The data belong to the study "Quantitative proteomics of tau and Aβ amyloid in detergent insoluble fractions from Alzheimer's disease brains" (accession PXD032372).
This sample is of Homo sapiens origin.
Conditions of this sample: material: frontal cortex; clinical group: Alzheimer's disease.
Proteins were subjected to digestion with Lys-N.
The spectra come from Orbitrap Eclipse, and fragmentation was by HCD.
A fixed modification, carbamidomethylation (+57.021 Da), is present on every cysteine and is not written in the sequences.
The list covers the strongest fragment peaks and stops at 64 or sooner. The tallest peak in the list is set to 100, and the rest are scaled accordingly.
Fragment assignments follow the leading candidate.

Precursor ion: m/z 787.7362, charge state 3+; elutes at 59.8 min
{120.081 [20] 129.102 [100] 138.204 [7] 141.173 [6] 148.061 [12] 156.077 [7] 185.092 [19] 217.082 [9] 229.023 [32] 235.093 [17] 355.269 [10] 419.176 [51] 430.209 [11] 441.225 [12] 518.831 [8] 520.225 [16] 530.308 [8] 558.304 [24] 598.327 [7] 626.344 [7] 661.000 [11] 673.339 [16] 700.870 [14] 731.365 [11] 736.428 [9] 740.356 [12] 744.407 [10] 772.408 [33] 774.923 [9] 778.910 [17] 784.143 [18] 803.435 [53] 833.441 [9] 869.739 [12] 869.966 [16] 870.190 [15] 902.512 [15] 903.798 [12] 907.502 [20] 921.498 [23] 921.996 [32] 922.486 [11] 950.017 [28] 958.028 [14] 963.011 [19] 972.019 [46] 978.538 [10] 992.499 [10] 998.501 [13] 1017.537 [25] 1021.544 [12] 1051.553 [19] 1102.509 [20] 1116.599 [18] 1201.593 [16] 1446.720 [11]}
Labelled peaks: y1 = 148.061, y2 = 235.093, y4 = 419.176, y5 = 520.225, b3 = 355.269, b9 = 833.441, b20^2 = 921.498, b21^2 = 972.019, y2-H2O = 217.082, b21-H2O^2 = 963.011, b20^2+i = 921.996
Best hit: KLLGSGYGGLTGGSSRGPPVTPSSE
Confidence in the match: probable
Modifications: none
Molecular formula: C101H165N29O36
Precursor error: -4.4 ppm
Share of listed intensity explained: 24%
Backbone bonds with an ion: 6 of 24
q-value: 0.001
Precursor neutral mass: 2360.187 Da